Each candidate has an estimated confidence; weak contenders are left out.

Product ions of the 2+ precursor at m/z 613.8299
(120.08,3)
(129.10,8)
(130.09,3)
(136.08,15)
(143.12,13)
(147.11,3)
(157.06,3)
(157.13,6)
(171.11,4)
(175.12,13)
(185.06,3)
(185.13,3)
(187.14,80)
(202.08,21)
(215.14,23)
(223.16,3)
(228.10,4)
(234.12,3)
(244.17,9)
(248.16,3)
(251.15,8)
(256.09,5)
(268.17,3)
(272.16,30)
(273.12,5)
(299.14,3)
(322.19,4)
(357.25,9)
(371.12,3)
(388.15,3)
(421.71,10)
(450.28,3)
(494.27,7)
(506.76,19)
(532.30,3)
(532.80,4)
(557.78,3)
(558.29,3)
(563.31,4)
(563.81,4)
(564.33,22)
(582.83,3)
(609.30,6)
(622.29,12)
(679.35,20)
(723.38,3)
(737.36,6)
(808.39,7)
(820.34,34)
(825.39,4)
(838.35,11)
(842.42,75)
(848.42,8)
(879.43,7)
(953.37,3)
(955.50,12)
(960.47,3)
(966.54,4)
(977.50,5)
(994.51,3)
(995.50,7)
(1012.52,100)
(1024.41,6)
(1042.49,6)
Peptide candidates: {"TLGIYDNKFR": "99%"}
Modifications: none; Chemical formula: C56H87N15O16; Mass error: -0.2 ppm; Backbone bonds with an ion: 9 of 9; From protein: PKD domain containing protein (Fjoh_0604, A5FMD4); Organism: Flavobacterium johnsoniae
Fragment matches: 120.08 [immonium F], 136.08 [immonium Y], 143.12 [internal-LG-CO], 171.11 [internal-LG], 175.12 [y_1], 187.14 [a_2], 215.14 [b_2], 244.17 [a_3], 272.16 [b_3], 322.19 [y_2], 421.71 [y_6++], 450.28 [y_3], 506.76 [y_8++], 563.31 [y_9++], 563.81 [y_9++ isotope], 564.33 [y_4], 679.35 [y_5], 825.39 [y_6-NH3], 842.42 [y_6], 955.50 [y_7], 994.51 [y_8-H2O], 995.50 [y_8-NH3], 1012.52 [y_8]

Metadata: The origin of the sample is Flavobacterium johnsoniae UW101. The sample was digested using trypsin. Data acquired on Orbitrap Fusion Lumos.